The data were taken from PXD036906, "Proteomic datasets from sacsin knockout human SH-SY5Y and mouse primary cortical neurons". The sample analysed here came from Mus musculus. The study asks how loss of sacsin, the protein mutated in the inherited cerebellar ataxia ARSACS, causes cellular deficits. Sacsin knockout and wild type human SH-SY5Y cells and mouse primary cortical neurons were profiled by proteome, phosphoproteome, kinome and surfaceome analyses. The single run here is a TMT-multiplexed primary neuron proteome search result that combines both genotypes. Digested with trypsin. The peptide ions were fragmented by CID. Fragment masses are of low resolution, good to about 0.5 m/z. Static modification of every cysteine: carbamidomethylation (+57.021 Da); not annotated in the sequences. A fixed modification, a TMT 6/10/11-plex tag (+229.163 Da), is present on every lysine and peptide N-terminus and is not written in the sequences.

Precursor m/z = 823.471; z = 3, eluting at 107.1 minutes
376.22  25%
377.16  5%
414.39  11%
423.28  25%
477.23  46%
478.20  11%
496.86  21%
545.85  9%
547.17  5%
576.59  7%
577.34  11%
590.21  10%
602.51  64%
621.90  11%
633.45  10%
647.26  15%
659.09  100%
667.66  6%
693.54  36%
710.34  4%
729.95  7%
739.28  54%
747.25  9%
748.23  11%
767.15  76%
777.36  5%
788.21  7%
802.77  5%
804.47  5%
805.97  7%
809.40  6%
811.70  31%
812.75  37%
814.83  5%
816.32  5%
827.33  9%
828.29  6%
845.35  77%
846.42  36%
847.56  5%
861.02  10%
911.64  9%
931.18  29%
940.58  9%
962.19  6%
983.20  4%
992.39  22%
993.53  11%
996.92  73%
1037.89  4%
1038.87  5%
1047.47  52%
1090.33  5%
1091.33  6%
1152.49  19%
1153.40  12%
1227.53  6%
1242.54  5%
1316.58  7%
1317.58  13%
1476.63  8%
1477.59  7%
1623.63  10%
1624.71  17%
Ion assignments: b10²⁺ = 659.09, y6 = 845.35, b16²⁺ = 996.92, b9²⁺ = 602.51, b11²⁺ = 739.28, b17²⁺ = 1047.47, y2 = 477.23, b12²⁺ = 812.75, y6 13C = 846.42, y6²⁺ = 423.28, y1 = 376.22, y7 = 992.39, y7²⁺ = 496.86, y8 = 1152.49, y4 = 647.26, y8 13C = 1153.40, y7 13C = 993.53, y2 13C = 478.20, y5 = 748.23, y3 = 590.21, b12 = 1623.63, b13²⁺ = 861.02, y9²⁺ = 633.45, b8²⁺ = 545.85, b5 = 747.25, b14²⁺ = 911.64, y6-H2O = 827.33, b11 = 1476.63, b10 = 1316.58, y8²⁺ = 576.59, b11-H2O²⁺ = 729.95, b11 13C = 1477.59, y6-H2O 13C = 828.29, y1 13C = 377.16, b3 = 547.17, b6-H2O = 816.32, b8 = 1090.33, b17-H2O²⁺ = 1037.89
Match: GFLSLSQQLLCFPTGLTK [99%]
Molecular formula: C108[13C]8H188N24[15N]2O30S | Backbone bonds with an ion: 12 of 17 | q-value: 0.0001 | Neutral mass: 2467.391 Da | Order taken from the database: G1-L3, S4-L5, S6-Q8